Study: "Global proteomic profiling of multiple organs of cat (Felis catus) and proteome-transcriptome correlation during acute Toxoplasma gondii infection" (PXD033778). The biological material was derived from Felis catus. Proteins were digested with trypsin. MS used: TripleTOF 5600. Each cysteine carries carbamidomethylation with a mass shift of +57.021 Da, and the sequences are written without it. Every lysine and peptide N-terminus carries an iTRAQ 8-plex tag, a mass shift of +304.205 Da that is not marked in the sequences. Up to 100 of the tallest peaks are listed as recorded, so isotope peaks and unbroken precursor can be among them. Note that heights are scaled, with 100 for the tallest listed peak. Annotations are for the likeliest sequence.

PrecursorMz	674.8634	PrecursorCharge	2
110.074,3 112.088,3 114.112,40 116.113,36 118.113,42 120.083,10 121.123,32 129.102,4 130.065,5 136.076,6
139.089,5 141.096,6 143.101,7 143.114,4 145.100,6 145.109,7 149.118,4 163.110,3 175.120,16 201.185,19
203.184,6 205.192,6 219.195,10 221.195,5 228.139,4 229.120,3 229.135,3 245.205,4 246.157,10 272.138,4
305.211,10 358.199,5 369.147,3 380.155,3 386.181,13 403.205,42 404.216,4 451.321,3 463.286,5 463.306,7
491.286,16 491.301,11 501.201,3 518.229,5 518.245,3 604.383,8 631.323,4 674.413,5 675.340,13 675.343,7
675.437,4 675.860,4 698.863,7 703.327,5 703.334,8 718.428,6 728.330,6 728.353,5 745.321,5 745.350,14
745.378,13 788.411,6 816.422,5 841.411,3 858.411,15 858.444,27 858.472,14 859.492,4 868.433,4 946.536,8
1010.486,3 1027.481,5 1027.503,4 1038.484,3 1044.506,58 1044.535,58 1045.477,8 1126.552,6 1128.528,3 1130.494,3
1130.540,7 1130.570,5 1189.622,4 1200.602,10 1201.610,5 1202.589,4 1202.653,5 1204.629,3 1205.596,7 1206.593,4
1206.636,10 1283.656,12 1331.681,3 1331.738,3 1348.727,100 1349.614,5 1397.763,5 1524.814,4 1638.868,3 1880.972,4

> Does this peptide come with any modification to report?
No, none to report.

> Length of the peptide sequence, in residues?
A total of 8 residues.

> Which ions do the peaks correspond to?
175.120 (y1); 403.205 (y3); 518.229 (y4); 631.323 (y5); 745.350 (y6); 858.444 (y7); 491.286 (b1); 604.383 (b2); 718.428 (b3); 946.536 (b5); 272.138 (y2-NH3); 386.181 (y3-NH3); 501.201 (y4-NH3); 728.330 (y6-NH3); 841.411 (y7-NH3); 463.306 (a1); 1348.727 (prec); 112.088 (imm R-NH3); 305.211 (cleaved tag); 114.112 (reporter ion); 116.113 (reporter ion); 118.113 (reporter ion)

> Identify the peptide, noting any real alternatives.
WINLDNNR 0.99

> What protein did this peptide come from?
LRRNT domain-containing protein (PRELP, A0ABI7XYS0), residues 127 to 134.

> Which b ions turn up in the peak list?
b1, b2, b3 and b5.